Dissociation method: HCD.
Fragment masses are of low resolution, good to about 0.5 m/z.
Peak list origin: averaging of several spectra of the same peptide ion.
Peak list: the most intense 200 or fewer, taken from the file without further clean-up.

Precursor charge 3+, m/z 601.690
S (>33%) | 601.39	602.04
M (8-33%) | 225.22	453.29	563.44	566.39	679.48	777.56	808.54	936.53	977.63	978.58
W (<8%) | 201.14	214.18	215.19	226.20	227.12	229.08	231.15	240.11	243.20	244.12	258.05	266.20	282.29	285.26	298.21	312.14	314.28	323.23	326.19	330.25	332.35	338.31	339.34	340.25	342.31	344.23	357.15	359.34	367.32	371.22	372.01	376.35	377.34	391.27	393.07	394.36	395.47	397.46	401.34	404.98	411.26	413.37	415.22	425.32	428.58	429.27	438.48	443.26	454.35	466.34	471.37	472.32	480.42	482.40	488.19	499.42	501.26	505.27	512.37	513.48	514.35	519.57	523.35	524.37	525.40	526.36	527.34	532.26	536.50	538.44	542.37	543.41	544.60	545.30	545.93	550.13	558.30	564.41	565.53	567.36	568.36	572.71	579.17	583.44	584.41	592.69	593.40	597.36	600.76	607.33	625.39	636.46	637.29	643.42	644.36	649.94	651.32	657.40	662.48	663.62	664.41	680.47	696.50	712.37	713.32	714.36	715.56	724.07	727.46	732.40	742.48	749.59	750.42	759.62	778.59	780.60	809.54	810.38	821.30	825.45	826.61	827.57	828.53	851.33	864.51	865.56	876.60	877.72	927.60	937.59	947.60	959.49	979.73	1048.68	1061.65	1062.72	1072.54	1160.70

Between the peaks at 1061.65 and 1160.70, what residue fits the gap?
The separation is 99.05, consistent with valine (V) at residue mass 99.07.

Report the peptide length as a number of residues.
17 residues.

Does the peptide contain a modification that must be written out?
Yes. Modification(s): a heavy SILAC label on L16.

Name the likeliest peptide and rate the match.
SILTEVVNAVDVPVTL[+6.0201]K (0.99)

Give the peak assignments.
ion	m/z
y2 +L[+6.0201]K	266.20
y3 +T	367.32
y4 +V	466.34
y5 +P	563.44
y6 +V	662.48
y7 +D	777.56
y8 +V	876.60
y9 +A	947.60
y10 +N	1061.65
y11 +V	1160.70
b2 +SI	201.14
b3 +L	314.28
b4 +T	415.22
b6 +EV	643.42
b7 +V	742.48
b9 +NA	927.60
b5-18	526.36
b6-18	625.39
b5-18+i	527.34
y5+i	564.41
b6+i	644.36
y6+i	663.62
y7+i	778.59
y8+i	877.72
y10+i	1062.72

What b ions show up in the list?
b2, b3, b4, b6, b7 and b9.

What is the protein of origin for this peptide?
tRNA-dihydrouridine synthase B (dusB, P0ABT5), residues 123 to 139.

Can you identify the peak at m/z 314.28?
It is b3 at m/z 314.28: the first 3 residues (SIL), charge 1+.